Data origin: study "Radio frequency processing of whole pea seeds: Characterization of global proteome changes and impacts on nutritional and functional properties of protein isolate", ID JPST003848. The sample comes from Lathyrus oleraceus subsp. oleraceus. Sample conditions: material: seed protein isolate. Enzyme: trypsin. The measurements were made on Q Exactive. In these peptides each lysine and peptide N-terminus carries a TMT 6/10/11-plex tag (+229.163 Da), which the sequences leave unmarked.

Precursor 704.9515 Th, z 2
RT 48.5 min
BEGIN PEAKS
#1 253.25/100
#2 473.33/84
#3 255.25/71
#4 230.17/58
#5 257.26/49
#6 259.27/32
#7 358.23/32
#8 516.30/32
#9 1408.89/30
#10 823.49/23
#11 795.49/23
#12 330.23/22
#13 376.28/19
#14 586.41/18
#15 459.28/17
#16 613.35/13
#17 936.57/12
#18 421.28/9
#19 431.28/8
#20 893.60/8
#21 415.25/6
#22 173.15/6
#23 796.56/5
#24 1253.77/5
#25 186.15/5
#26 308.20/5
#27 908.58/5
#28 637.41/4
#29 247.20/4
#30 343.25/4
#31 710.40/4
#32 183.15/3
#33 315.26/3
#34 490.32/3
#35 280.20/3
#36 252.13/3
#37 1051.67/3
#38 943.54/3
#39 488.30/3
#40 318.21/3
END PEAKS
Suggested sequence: QTGPPILPK, probability 99%
Modified residues: only the fixed ones | Theoretical neutral mass: 1407.8855 Da | Mass error: +2.1 ppm | Explained intensity: 59% | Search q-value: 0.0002 | Measured neutral mass: 1407.888 Da | Residues the ladder does not order: none
Peak assignments:
| m/z | ion |
|---|---|
| 230.17 | whole tag |
| 252.13 | int(GPP) |
| 308.20 | int(PPI) |
| 330.23 | a1 |
| 358.23 | b1 |
| 376.28 | y1 |
| 421.28 | int(PPIL) |
| 431.28 | a2 |
| 459.28 | b2 |
| 473.33 | y2 |
| 488.30 | a3 |
| 516.30 | b3 |
| 586.41 | y3 |
| 613.35 | b4 |
| 710.40 | b5 |
| 795.49 | a6 |
| 796.56 | y5 |
| 823.49 | b6 |
| 893.60 | y6 |
| 908.58 | a7 |
| 936.57 | b7 |
| 1051.67 | y8 |
| 1408.89 | precursor |